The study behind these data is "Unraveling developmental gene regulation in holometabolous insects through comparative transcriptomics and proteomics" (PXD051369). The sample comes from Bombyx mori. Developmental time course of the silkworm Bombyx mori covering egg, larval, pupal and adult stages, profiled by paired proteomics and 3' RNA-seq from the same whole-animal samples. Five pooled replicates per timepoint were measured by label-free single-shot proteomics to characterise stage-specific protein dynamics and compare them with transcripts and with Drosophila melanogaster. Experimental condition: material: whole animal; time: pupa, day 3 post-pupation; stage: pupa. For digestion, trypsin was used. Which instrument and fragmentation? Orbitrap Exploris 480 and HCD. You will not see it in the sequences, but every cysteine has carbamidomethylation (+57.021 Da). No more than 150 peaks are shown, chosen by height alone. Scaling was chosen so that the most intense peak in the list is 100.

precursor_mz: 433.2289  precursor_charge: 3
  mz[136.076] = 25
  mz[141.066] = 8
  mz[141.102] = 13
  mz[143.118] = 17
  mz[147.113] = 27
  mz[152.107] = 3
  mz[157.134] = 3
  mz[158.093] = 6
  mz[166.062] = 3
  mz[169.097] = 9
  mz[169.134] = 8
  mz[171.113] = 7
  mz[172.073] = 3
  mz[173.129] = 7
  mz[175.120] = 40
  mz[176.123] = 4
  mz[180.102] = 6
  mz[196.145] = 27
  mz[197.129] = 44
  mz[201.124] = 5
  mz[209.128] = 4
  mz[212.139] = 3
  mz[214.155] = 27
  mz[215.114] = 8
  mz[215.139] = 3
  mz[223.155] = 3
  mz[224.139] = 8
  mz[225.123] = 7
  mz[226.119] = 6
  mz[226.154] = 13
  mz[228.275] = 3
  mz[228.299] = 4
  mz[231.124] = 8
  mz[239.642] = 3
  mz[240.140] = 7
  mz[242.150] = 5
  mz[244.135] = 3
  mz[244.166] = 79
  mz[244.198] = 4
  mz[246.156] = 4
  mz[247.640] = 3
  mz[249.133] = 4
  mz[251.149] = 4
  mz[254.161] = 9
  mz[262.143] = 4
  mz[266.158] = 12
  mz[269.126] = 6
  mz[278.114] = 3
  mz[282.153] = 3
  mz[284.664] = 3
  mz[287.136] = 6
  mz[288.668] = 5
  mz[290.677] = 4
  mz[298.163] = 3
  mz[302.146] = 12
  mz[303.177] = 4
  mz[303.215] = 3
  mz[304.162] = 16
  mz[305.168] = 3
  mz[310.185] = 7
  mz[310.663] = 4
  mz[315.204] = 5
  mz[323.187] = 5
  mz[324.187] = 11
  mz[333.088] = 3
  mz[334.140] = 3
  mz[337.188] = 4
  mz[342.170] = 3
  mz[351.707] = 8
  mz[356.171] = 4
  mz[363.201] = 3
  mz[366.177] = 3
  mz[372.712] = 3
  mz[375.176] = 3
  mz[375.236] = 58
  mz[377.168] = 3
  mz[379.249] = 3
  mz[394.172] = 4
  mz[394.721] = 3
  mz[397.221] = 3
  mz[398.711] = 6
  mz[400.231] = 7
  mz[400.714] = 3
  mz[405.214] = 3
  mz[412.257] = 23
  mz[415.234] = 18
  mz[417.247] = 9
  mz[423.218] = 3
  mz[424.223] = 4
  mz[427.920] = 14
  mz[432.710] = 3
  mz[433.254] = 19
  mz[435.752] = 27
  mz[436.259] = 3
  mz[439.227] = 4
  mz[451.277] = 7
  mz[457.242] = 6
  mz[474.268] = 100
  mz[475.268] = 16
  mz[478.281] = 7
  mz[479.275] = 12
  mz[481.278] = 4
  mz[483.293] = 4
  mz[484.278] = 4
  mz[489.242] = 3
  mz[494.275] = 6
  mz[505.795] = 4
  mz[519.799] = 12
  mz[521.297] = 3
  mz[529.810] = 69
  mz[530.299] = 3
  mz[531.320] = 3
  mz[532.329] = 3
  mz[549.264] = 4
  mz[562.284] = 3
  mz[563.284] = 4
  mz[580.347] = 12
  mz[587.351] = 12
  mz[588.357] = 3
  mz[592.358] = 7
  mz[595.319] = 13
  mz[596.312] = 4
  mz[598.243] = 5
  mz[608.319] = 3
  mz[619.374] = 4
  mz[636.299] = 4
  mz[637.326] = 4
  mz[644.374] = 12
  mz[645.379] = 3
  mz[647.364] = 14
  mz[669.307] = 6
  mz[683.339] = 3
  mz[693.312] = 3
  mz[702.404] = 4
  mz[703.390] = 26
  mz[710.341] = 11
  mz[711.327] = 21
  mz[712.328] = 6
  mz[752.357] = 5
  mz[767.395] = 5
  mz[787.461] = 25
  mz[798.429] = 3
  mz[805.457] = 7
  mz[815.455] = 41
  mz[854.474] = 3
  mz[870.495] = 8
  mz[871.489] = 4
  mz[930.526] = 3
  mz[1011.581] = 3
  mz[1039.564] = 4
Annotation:
175.120: y1
304.162: y2
417.247: y3
209.128: y3²⁺
474.268: y4
587.351: y5
644.374: y6
379.249: b3
494.275: b4
247.640: b4²⁺
711.327: b6
356.171: b6²⁺
562.284: b10²⁺
158.093: y1-NH3
287.136: y2-NH3
457.242: y4-NH3
249.133: b2-NH3
636.299: b5-H2O
693.312: b6-H2O
333.088: internal DCG
366.177: internal HID
176.123: y1+i
305.168: y2+i
475.268: y4+i
588.357: y5+i
645.379: y6+i
712.328: b6+i
Candidate peptides:
1) KHIDCGLGLER - 99%
Elemental formula: C54H92N18O17S; Calculated mass: 1296.6609 Da; Share of listed intensity explained: 21%; Bond coverage: 8 of 10; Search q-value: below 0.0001; Precursor neutral mass: 1296.665 Da; Order not shown by the fragments: K1-I3
Probably co-isolated: QLPRPQPAPAPK/3 at m/z 433.92, with y1 147.113, b2 242.150, y2 244.166, y3 315.204, y4 412.257, y5 483.293, y6 580.347, b5 592.358, y8 805.457